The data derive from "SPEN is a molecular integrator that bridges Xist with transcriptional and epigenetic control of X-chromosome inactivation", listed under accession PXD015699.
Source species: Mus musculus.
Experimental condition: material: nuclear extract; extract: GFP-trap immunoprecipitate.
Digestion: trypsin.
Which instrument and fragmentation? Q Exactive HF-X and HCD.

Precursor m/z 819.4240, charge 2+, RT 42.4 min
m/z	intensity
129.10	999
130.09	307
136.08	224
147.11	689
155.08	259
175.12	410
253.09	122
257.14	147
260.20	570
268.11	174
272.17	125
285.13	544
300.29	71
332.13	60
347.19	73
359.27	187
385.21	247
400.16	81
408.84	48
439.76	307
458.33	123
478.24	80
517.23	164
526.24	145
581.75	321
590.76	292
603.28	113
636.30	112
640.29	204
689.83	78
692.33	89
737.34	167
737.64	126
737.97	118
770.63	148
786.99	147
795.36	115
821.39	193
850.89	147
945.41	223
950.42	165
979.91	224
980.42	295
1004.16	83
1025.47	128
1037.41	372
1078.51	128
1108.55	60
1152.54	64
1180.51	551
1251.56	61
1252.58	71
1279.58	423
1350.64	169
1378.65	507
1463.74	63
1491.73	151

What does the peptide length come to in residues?
Its length is 14 residues.

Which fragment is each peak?
129.10: y1-H2O+
130.09: y1-NH3+
136.08: Y immonium
147.11: y1+
260.20: y2+
359.27: y3+
458.33: y4+
517.23: b9-H2O++
526.24: b9++
581.75: b10-H2O++
590.76: b10++
640.29: b11++
689.83: b12++
692.33: b6+
821.39: b7+
950.42: b8+
1180.51: b10+
1279.58: b11+
1378.65: b12+
1463.74: a13+
1491.73: b13+

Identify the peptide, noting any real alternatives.
SGRYEVEETEVVIK
Confidence: very strong, 99%

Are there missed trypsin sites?
1, C-terminal to R3.

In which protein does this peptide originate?
Caldesmon 1 (Cald1, E9QA15), residues 157 to 170.

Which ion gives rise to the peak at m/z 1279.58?
The identity of the m/z 1279.58 peak is b11+: the first 11 residues (SGRYEVEETEV), charge 1+.